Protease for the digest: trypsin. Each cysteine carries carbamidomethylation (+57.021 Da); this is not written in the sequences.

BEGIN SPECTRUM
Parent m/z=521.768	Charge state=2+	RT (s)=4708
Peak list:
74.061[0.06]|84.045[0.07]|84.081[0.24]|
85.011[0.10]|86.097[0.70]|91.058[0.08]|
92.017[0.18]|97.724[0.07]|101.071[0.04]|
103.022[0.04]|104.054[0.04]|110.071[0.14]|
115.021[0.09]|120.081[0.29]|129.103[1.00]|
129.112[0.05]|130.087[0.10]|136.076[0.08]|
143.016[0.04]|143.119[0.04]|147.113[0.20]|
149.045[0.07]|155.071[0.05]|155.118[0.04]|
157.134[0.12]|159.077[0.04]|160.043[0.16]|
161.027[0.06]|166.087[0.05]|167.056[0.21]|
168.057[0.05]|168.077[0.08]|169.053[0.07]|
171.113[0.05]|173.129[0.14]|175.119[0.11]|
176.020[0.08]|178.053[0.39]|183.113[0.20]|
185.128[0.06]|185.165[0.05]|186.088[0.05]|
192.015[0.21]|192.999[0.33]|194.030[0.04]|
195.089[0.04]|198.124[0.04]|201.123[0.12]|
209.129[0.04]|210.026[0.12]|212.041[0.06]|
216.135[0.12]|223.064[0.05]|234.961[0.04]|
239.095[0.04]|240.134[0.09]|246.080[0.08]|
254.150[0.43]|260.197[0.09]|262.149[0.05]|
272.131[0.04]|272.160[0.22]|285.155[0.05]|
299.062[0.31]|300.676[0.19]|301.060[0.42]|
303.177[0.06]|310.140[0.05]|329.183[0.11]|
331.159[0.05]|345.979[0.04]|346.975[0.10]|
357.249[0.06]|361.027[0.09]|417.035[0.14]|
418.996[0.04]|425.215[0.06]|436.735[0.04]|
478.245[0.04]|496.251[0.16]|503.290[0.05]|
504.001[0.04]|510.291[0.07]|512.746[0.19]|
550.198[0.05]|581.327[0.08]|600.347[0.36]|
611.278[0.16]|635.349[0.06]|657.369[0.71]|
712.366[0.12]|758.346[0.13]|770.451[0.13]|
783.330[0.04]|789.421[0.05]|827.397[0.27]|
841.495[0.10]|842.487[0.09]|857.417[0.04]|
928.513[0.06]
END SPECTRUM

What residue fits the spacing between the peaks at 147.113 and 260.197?
The gap equals 113.084 and corresponds to leucine or isoleucine (L/I), which has a residue mass of 113.084.

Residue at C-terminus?
Lysine (K)

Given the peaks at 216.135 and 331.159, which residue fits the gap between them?
A residue mass of 115.027, that of aspartate (D), matches the observed gap of 115.024.

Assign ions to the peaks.
  147.113 y(1) +K
  260.197 y(2) +L
  510.291 y(4) +SY
  581.327 y(5) +A
  712.366 y(6) +M
  827.397 y(7) +D
  478.245 y(8)++ +K
  216.135 b(2) +SK
  331.159 b(3) +D
  783.330 b(7)
  129.103 y(1)-H2O
  130.087 y(1)-NH3
  198.124 b(2)-H2O
  84.081 Imm-K-NH3
  86.097 Imm-L/I
  104.054 Imm-M
  136.076 Imm-Y

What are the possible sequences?
SKDMASYLK
Assignment confidence: high
Probable co-eluting peptide: LSALGPGGLTR (2+), giving y(1) 175.119, b(2) 201.123, b(3) 272.160, y(5) 503.290, y(6) 600.347, y(7) 657.369, y(8) 770.451, y(10) 928.513